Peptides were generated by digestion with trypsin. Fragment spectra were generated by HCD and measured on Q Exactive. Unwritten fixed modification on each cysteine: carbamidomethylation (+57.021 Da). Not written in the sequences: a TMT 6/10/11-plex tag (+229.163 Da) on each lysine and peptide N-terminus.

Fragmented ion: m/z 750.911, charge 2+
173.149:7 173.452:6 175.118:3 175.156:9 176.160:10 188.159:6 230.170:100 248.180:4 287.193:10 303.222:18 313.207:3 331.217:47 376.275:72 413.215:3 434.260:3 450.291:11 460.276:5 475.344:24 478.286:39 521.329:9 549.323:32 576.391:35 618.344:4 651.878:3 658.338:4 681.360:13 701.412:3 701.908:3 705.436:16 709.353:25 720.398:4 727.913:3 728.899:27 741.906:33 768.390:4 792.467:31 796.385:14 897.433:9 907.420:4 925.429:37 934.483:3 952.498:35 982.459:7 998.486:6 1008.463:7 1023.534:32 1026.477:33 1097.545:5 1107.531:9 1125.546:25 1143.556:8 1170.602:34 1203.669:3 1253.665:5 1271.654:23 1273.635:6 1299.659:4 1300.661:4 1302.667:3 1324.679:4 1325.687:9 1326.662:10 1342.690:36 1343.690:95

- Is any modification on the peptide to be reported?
  Nope.

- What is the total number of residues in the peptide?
  9 residues long.

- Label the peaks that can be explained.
  y1 +K = 376.275, y2 +V = 475.344, y3 +T = 576.391, y4 +E = 705.436, y5 +S = 792.467, y6 +C = 952.498, y7 +A = 1023.534, y8 +F = 1170.602, b1 +T = 331.217, b2 +F = 478.286, b3 +A = 549.323, b4 +C = 709.353, b5 +S = 796.385, b6 +E = 925.429, b7 +T = 1026.477, b8 +V = 1125.546, y6-H2O = 934.483, b2-H2O = 460.276, b6-H2O = 907.420, b7-H2O = 1008.463, b8-H2O = 1107.531, a1 = 303.222, a2 = 450.291, a3 = 521.329, a4 = 681.360, a5 = 768.390, a6 = 897.433, a7 = 998.486, a8 = 1097.545, p-H2O++ = 741.906, tag ion = 230.170

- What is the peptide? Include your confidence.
  TFACSETVK
Est. probability: 99%

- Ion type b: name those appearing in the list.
  b1, b2, b3, b4, b5, b6, b7 and b8.